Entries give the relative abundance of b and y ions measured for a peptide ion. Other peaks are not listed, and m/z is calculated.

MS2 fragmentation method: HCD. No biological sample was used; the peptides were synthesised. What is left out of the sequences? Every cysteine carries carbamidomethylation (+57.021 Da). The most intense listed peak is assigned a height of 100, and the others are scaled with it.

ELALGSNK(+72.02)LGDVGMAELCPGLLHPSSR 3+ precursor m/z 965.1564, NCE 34
175.1190   7 [y1], 243.1339   36 [b2], 262.1510   2 [y2], 292.1510   3 [y5^2+], 314.1711   31 [b3], 348.6930   1 [y6^2+]
349.1830   4 [y3], 427.2551   2 [b4], 433.7458   1 [y8^2+], 446.2358   93 [y4], 482.2722   16 [y9^2+], 484.2766   1 [b5]
528.2902   1 [b10^2+], 583.2947   38 [y5], 663.8486   1 [b13^2+], 696.3787   18 [y6], 809.4628   3 [y7], 812.9003   1 [y15^2+]
866.4843   8 [y8], 885.4677   4 [b8], 948.4587   1 [y18^2+], 963.5370   100 [y9], 998.5517   2 [b9], 1170.6001   2 [b11]
1234.1071   2 [y23^2+], 1269.6685   1 [b12], 1326.6899   4 [b13], 1457.7305   1 [b14], 1624.7935   4 [y15], 1895.9103   2 [y18]

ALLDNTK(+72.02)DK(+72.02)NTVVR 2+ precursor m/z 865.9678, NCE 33
175.1190   76 [y1], 185.1284   100 [b2], 274.1874   39 [y2], 298.2125   11 [b3], 373.2558   28 [y3], 413.2395   14 [b4]
474.3035   31 [y4], 552.3064   6 [y8^2+], 588.3464   40 [y5], 788.4625   56 [y6], 830.4492   4 [y13^2+], 903.4894   98 [y7]
1103.6055   55 [y8], 1204.6532   34 [y9], 1318.6962   26 [y10], 1433.7230   27 [y11], 1546.8071   5 [y12]

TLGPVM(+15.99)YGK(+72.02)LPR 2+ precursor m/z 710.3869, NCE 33
175.1190   100 [y1], 215.1390   48 [b2], 272.1717   40 [y2], 385.2558   22 [y3], 574.8046   39 [b10^2+], 574.8102   39 [y9^2+]
585.3719   12 [y4], 603.3210   34 [y10^2+], 642.3933   58 [y5], 805.4567   94 [y6], 952.4921   30 [y7], 1051.5604   17 [y8]
1148.6021   18 [b10], 1148.6133   18 [y9], 1205.6348   40 [y10]

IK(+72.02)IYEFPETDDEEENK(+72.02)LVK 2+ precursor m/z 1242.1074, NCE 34
147.1128   8 [y1], 246.1812   8 [y2], 314.2074   100 [b2], 359.2653   6 [y3], 427.2915   33 [b3], 719.3974   6 [b5]
1391.6537   10 [y11], 1617.7490   38 [y13], 1764.8174   11 [y14]

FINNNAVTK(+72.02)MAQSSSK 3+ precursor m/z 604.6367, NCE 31
147.1128   21 [y1], 161.0921   1 [y3^2+], 234.1448   17 [y2], 261.1598   17 [b2], 321.1768   15 [y3], 369.6762   3 [y7^2+]
375.2027   5 [b3], 408.2089   34 [y4], 469.7342   13 [y8^2+], 489.2456   15 [b4], 520.2581   16 [y9^2+], 536.2675   25 [y5]
537.7825   2 [b9^2+], 569.7922   6 [y10^2+], 603.2885   21 [b5], 607.3046   70 [y6], 638.8214   1 [b11^2+], 662.3323   1 [y12^2+]
674.3256   35 [b6], 719.3538   4 [y13^2+], 738.3451   100 [y7], 746.3666   5 [b13^2+], 773.3940   10 [b7], 874.4418   9 [b8]
938.4612   25 [y8], 1039.5088   58 [y9], 1074.5579   3 [b9], 1138.5773   6 [y10], 1209.6144   1 [y11]

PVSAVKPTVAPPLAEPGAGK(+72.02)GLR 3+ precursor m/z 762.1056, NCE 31
175.1190   56 [y1], 197.1284   20 [b2], 284.1605   7 [b3], 288.2030   3 [y2], 340.2105   1 [b7^2+], 345.2245   4 [y3]
355.1976   15 [b4], 365.7140   1 [y7^2+], 414.2403   58 [y8^2+], 440.2686   1 [b9^2+], 454.2660   18 [b5], 478.7616   1 [y9^2+]
524.3135   22 [b11^2+], 545.3406   2 [y4], 572.8398   7 [b12^2+], 582.3610   5 [b6], 602.3621   9 [y5], 619.3486   4 [y12^2+]
629.3819   1 [b13^2+], 664.9005   3 [b14^2+], 667.8750   74 [y13^2+], 679.4138   3 [b7], 730.4206   14 [y7], 780.4614   1 [b8]
827.4734   100 [y8], 851.9780   2 [y17^2+], 879.5298   3 [b9], 950.5670   29 [b10], 956.5160   21 [y9], 965.5596   2 [y19^2+]
1027.5531   18 [y10], 1044.5942   2 [y21^2+], 1047.6198   2 [b11], 1094.1284   1 [y22^2+], 1140.6372   8 [y11], 1237.6899   23 [y12]
1328.7937   4 [b14], 1334.7427   9 [y13], 1405.7798   3 [y14], 1504.8481   1 [y15], 1702.9486   1 [y17]

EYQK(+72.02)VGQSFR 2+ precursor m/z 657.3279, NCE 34
175.1190   36 [y1], 293.1132   4 [b2], 322.1874   6 [y2], 409.2194   15 [y3], 421.1718   5 [b3], 537.2780   11 [y4]
594.2994   100 [y5], 621.2878   7 [b4], 693.3679   73 [y6], 720.3563   2 [b5], 893.4839   46 [y7], 1021.5425   20 [y8]

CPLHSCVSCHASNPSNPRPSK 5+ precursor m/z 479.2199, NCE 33
147.1128   12 [y1], 234.1448   7 [y2], 254.6205   8 [b4^2+], 292.6794   20 [y5^2+], 298.1365   6 [b5^2+], 331.1976   23 [y3]
371.1747   17 [b3], 378.1518   5 [b6^2+], 413.5003   7 [b10^3+], 427.6860   8 [b7^2+], 437.1794   6 [b11^3+], 441.7432   58 [y8^2+]
487.2987   7 [y4], 504.2043   19 [b13^3+], 508.2337   16 [b4], 513.5758   6 [y14^3+], 542.2807   8 [y10^2+], 577.7993   11 [y11^2+]
584.3515   100 [y5], 595.2657   14 [b5], 619.7468   8 [b10^2+], 646.3287   14 [y12^2+], 655.2654   6 [b11^2+], 674.6392   9 [y18^3+]
698.3944   63 [y6], 698.7814   5 [b12^2+], 755.8029   18 [b13^2+], 769.8600   9 [y14^2+], 785.4265   37 [y7], 819.3943   6 [y15^2+]
882.4792   51 [y8], 941.3968   7 [b8], 942.9256   7 [y17^2+], 1083.5542   8 [y10]